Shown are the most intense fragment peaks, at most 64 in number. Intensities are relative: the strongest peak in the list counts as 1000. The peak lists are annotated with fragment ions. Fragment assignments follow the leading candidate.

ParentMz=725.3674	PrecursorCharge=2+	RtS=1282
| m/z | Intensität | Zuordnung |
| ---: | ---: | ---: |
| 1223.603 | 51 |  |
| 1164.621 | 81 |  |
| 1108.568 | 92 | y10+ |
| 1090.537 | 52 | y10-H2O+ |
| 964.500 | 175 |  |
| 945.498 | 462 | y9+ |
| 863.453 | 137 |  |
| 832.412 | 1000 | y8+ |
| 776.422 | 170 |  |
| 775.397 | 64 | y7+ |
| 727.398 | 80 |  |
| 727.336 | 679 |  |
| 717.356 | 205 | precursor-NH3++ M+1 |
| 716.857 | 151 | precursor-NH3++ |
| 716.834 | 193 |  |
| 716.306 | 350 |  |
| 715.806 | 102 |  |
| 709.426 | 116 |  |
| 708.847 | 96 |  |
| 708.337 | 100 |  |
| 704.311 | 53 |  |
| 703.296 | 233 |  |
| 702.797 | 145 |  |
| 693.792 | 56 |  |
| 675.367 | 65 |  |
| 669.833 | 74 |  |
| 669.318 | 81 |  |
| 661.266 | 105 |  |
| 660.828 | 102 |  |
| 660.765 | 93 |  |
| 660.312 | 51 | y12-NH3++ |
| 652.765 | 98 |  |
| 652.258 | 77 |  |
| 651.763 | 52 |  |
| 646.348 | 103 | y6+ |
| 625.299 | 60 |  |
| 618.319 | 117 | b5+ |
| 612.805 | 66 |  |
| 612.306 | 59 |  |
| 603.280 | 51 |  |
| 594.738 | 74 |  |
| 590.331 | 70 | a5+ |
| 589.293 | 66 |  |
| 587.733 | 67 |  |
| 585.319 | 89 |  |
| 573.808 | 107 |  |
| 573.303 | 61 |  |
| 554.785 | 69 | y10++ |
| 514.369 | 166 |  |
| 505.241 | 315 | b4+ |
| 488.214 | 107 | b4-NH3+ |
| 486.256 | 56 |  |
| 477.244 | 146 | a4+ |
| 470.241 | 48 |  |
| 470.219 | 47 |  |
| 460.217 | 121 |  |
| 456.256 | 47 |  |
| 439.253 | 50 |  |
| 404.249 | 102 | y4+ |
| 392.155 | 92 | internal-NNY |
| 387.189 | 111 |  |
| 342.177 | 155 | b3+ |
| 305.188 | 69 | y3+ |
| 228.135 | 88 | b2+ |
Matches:
1) INNYLGENQVGTK - 99%
Mods: none
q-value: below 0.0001

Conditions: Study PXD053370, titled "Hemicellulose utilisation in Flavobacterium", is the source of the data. Organism: Flavobacterium sp. F52. Recorded for this sample: material: whole cells; medium: minimal A medium with glucose. The digesting enzyme was trypsin. MS/MS acquired on Orbitrap Fusion.